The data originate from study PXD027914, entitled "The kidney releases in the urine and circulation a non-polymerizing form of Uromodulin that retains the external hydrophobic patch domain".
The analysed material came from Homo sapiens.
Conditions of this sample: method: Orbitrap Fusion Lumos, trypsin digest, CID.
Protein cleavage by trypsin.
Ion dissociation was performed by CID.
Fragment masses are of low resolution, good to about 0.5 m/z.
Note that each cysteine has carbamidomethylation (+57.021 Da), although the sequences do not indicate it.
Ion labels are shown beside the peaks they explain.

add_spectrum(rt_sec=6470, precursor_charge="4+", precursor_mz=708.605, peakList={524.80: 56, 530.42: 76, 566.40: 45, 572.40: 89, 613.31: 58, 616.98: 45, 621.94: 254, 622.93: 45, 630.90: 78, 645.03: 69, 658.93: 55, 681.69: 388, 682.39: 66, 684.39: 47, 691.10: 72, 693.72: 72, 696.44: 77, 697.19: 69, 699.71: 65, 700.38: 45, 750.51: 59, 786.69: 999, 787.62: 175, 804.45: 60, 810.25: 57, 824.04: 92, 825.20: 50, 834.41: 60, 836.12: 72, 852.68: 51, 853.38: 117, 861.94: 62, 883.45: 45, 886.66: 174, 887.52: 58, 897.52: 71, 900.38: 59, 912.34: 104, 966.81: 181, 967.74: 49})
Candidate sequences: unknown
Precursor neutral mass: 2830.391 Da